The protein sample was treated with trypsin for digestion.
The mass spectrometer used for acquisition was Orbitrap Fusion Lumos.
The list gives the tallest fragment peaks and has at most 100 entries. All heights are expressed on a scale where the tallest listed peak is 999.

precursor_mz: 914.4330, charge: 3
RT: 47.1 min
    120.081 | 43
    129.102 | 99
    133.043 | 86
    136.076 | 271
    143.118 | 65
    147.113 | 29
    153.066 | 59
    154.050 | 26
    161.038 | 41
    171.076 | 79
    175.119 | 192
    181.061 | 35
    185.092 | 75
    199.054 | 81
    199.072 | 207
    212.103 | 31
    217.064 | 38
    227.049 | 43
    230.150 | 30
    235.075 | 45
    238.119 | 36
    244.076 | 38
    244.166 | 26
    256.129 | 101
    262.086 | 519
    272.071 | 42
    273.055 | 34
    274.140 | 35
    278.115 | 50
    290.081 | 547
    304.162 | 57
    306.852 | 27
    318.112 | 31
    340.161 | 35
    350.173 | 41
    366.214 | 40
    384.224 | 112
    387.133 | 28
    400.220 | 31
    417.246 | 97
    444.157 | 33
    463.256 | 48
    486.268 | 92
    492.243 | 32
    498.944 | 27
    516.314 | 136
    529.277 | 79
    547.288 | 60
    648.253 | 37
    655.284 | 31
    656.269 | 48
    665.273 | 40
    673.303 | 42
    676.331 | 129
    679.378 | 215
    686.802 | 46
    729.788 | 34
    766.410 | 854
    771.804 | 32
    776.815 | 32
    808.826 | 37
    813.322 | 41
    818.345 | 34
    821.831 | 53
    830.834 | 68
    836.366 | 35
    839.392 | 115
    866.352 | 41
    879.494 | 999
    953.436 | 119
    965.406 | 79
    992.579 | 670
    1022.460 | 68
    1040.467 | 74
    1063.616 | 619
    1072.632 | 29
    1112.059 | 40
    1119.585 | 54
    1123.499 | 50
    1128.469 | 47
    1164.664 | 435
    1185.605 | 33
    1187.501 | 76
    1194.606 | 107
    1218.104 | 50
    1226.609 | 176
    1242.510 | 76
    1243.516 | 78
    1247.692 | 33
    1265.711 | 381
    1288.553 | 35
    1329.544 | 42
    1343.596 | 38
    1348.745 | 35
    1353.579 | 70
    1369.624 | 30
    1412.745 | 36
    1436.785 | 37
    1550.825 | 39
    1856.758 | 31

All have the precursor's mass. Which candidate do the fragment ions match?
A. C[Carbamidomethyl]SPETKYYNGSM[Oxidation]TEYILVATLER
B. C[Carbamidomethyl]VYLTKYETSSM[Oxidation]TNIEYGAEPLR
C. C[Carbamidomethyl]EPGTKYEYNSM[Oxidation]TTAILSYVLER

C[Carbamidomethyl]EPGTKYEYNSM[Oxidation]TTAILSYVLER, option C. Matched b and y ions: 3 for A, 1 for B and 23 for C.

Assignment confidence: near certain
Assigned peaks:
133.043  a1
136.076  Imm-Y
175.119  y1
217.064  int(SM[Oxidation]-H2O)
230.150  int(TK)
235.075  int(SM[Oxidation])
238.119  int(PGT-H2O)
256.129  int(PGT)
262.086  a2
272.071  b2-H2O
274.140  int(TTA)
278.115  int(YN)
290.081  b2
304.162  y2
350.173  int(SYV)
384.224  int(PGTK)
387.133  b3
400.220  y3-NH3
417.246  y3
444.157  b4
463.256  int(LSYV)
516.314  y4
547.288  int(PGTKY)
655.284  b6-H2O
656.269  b6-NH3
665.273  b11^2
673.303  b6
676.331  int(PGTKYE)
679.378  y5
729.788  b12-H2O^2
766.410  y6
818.345  b7-H2O
830.834  b14-H2O^2
836.366  b7
866.352  b15-H2O^2
879.494  y7
965.406  b8
992.579  y8
1063.616  y9
1128.469  b9
1164.664  y10
1194.606  y21-CH4SO^2
1218.104  y21-NH3^2
1226.609  y21^2
1242.510  b10
1243.516  b10+i
1247.692  y11-H2O
1265.711  y11
1329.544  b11
1348.745  y12-CH4SO
1412.745  y12